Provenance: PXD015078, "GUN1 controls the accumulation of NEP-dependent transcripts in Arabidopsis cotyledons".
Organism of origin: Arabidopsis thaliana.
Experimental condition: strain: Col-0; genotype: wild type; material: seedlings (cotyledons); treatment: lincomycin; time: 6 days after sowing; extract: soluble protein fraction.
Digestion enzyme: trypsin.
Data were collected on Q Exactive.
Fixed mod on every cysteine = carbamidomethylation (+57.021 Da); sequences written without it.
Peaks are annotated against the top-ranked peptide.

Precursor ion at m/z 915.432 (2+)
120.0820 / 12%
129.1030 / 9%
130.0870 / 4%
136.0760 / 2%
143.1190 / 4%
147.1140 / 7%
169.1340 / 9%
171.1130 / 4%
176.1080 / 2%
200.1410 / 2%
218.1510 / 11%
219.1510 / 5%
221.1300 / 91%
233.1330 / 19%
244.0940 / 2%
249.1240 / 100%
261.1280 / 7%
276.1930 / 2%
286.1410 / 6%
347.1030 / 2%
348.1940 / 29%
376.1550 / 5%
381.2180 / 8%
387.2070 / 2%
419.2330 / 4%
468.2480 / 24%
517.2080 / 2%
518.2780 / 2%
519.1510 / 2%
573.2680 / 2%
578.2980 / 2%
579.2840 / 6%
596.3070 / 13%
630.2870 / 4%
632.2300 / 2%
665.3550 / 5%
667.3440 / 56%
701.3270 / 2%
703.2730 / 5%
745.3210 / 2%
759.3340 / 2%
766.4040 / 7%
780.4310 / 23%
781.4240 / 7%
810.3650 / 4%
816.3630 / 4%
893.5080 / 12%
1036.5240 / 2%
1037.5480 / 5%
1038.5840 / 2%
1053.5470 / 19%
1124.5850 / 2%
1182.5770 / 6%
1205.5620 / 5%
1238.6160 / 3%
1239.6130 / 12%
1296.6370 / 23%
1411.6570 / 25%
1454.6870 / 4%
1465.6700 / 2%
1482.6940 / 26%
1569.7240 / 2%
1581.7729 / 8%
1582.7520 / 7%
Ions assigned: 120.0820 -> imm. F, 129.1030 -> y1-18, 130.0870 -> y1-17, 147.1140 -> y1, 233.1330 -> a2, 261.1280 -> b2, 376.1550 -> b3, 518.2780 -> y4, 665.3550 -> y5, 766.4040 -> y6, 1037.5480 -> y9, 1124.5850 -> y10, 1238.6160 -> y11, 1454.6870 -> y13, 1569.7240 -> y14
Best candidate: M(+15.99)IDTDNSGTITFEELK (prob. 0.90)
PTMs: oxidation on M1
Formula: C77H124N18O31S
Bond coverage: 9 of 15
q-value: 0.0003
Precursor neutral mass: 1828.849 Da
Residues the ladder does not order: M1-I2, T4-D5, G8-I10, E13-L15